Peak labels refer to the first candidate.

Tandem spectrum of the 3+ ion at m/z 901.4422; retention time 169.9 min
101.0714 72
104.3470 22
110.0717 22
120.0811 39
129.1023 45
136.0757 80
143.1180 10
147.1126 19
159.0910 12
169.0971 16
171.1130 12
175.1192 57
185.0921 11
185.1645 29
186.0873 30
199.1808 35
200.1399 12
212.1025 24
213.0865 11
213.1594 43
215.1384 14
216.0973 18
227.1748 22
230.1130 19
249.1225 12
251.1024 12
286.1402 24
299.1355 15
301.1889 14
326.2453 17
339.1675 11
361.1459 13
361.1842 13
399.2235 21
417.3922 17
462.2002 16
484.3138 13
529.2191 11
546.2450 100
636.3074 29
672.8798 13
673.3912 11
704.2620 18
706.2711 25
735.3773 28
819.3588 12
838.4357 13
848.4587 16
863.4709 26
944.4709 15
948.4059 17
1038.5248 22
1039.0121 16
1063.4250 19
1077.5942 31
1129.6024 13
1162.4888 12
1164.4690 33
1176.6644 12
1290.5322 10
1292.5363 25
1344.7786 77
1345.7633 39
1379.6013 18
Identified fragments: 175.1192 (y1 +R), 361.1842 (y3 +GE), 636.3074 (y5 +FQ), 735.3773 (y6 +V), 863.4709 (y7 +K), 1077.5942 (y9 +TI), 1176.6644 (y10 +V), 1344.7786 (y12 +PA), 672.8798 (y12++), 944.4709 (y17++), 1038.5248 (y19++ +ST), 251.1024 (b2 +YS), 361.1459 (b3-H2O), 462.2002 (b4-H2O), 101.0714 (immonium Q), 120.0811 (immonium F), 136.0757 (immonium Y)
Peptide call: YSQTFSTADDNQPAVTIKVFQGER (90%)
Elemental formula: C118H180N32O41; Precursor mass error: +2.4 ppm; Share of listed intensity explained: 36%; Cleavages seen: 11 of 23; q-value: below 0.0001; From protein: Chaperone protein DnaK (dnaK, Q7WGI4)
Probable co-eluting peptide: LLDGLQTDELC(cam)PC(cam)NR, charge 2, m/z 902.41; its peaks: 227.1748 (b2), 399.2235 (b4), 546.2450 (y4), 706.2711 (y5), 819.3588 (y6), 948.4059 (y7), 1063.4250 (y8), 1164.4690 (y9), 1292.5363 (y10)

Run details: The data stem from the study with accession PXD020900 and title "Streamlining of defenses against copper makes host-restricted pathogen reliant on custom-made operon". Taxonomy: Bordetella bronchiseptica. Conditions of this sample: material: cells; medium: Stainer-Scholte medium. Cleavage enzyme: trypsin. The measurements were made on Q Exactive.